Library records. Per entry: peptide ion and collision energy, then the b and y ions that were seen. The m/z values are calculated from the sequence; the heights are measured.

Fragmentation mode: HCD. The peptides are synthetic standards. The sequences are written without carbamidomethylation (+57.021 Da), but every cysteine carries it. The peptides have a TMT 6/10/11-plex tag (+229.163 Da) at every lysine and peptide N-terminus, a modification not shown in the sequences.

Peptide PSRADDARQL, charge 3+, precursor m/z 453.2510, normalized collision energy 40
132.102/9 = y1
260.160/3 = y2
285.682/14 = b3++
321.200/2 = b4++
378.714/46 = b5++
414.255/16 = b2
436.227/100 = b6++
471.746/20 = b7++
472.749/5 = y8++
487.299/54 = y4
516.265/2 = y9++
549.796/6 = b8++
602.326/26 = y5
717.353/11 = y6
788.390/8 = y7
871.447/2 = b6
942.484/2 = b7

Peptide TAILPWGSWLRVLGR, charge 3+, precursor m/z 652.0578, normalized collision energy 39
175.119/32 = y1
232.140/10 = y2
331.218/19 = b1
345.224/6 = y3
402.255/30 = b2
444.293/13 = y4
450.282/4 = y7++
515.339/88 = b3
522.309/6 = y9++
615.349/4 = y10++
628.423/100 = b4
663.875/27 = y11++
720.417/16 = y12++
755.940/11 = b11++
776.959/13 = y13++
805.474/4 = b12++
812.478/29 = y14++
890.527/22 = b14++
1055.609/7 = b8

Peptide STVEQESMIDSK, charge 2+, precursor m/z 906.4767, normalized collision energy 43
317.202/55 = b1
376.276/29 = y1
418.250/90 = b2
463.308/100 = y2
517.318/44 = b3
578.335/26 = y3
646.361/55 = b4
691.419/11 = y4
774.419/30 = b5
822.459/6 = y5
903.462/29 = b6
909.491/9 = y6
990.494/19 = b7

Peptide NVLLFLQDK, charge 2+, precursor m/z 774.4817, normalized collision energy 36
344.213/76 = b1
376.276/100 = y1
443.282/81 = b2
491.303/27 = y2
556.366/94 = b3
619.361/36 = y3
669.450/75 = b4
732.445/41 = y4
816.518/47 = b5
879.514/51 = y5
929.602/21 = b6
992.598/35 = y6
1057.661/7 = b7
1105.682/29 = y7
1172.688/18 = b8
1204.750/10 = y8

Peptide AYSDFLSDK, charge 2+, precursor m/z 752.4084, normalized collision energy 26
301.207/24 = b1
376.276/100 = y1
464.271/18 = b2
491.303/7 = y2
551.303/6 = b3
578.335/16 = y3
666.330/60 = b4
691.419/9 = y4
813.398/10 = b5
838.487/55 = y5
926.482/14 = b6
953.514/7 = y6
1013.514/5 = b7
1040.546/15 = y7
1128.541/57 = b8
1203.609/14 = y8

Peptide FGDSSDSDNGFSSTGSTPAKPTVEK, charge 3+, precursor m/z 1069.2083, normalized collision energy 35
376.276/30 = y1
377.239/12 = b1
434.260/6 = b2
505.318/16 = y2
549.287/53 = b3
580.376/11 = y6++
604.387/8 = y3
615.895/2 = y7++
636.319/8 = b4
664.421/47 = y8++
705.434/5 = y4
714.945/8 = y9++
723.351/7 = b5
758.461/8 = y10++
786.972/8 = y11++
802.487/100 = y5
837.496/5 = y12++
838.378/45 = b6
881.012/5 = y13++
924.528/10 = y14++
925.410/6 = b7
998.062/4 = y15++
1026.573/4 = y16++
1040.437/40 = b8
1083.594/11 = y17++
1154.480/11 = b9
1159.745/9 = y6
1184.623/9 = y19++
1202.569/19 = b20++
1211.501/20 = b10
1230.782/4 = y7
1301.619/2 = b22++
1327.835/33 = y8
1329.169/7 = y22++
1358.570/12 = b11
1415.193/4 = y24++
1415.675/4 = b24++
1428.883/4 = y9
1445.602/7 = b12
1532.634/3 = b13
1572.936/4 = y11
1673.984/2 = y12
1690.703/3 = b15
1777.735/3 = b16
1878.783/4 = b17

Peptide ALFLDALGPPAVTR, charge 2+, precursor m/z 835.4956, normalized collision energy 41
175.119/48 = y1
276.167/8 = y2
301.207/100 = b1
375.235/4 = y3
414.291/69 = b2
446.272/3 = y4
543.325/7 = y5
561.360/48 = b3
640.378/24 = y6
674.444/14 = b4
697.399/25 = y7
789.471/79 = b5
810.483/15 = y8
860.508/42 = b6
881.520/90 = y9
973.592/14 = b7
996.547/21 = y10
1030.613/31 = b8
1109.631/15 = y11
1256.700/18 = y12
1369.784/10 = y13

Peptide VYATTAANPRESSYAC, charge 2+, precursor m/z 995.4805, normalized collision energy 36
179.048/16 = y1
250.086/11 = y2
329.239/100 = b1
413.149/2 = y3
492.302/50 = b2
563.339/35 = b3
637.856/8 = b10++
664.387/19 = b4
702.378/3 = b11++
745.894/3 = b12++
765.434/15 = b5
789.410/6 = b13++
836.472/17 = b6
870.941/12 = b14++
872.357/2 = y7
906.460/14 = b15++
907.509/20 = b7
969.409/20 = y8
1021.552/25 = b8
1083.452/6 = y9
1154.490/10 = y10
1225.527/7 = y11
1326.574/7 = y12
1427.622/9 = y13
1498.659/9 = y14
1661.722/9 = y15

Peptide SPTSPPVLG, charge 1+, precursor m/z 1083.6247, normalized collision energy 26
317.202/14 = b1
385.245/2 = y4
482.297/77 = y5
515.303/18 = b3
569.329/5 = y6
602.335/100 = b4
699.387/4 = b5
767.430/40 = y8
895.509/39 = b7
1008.593/57 = b8

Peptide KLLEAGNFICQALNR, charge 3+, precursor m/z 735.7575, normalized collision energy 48
175.119/77 = y1
289.162/16 = y2
294.218/74 = b1++
350.760/71 = b2++
402.246/13 = y3
407.302/51 = b3++
471.823/86 = b4++
473.283/22 = y4
507.342/33 = b5++
535.852/51 = b6++
587.428/38 = b1
592.874/100 = b7++
601.342/14 = y5
666.408/18 = b8++
700.512/15 = b2
722.950/2 = b9++
761.372/34 = y6
813.596/8 = b3
874.456/10 = y7
942.639/11 = b4
1013.676/4 = b5
1021.525/5 = y8
1070.697/4 = b6
1184.740/9 = b7
1192.589/4 = y10
1263.626/6 = y11
1392.669/3 = y12

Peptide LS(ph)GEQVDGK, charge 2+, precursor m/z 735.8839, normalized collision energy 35
343.254/29 = b1
376.276/18 = y1
433.297/100 = y2
510.253/3 = b2
548.324/19 = y3
647.393/10 = y4
775.451/9 = y5
824.375/2 = b5
904.494/1 = y6
961.515/13 = y7
1038.471/5 = b7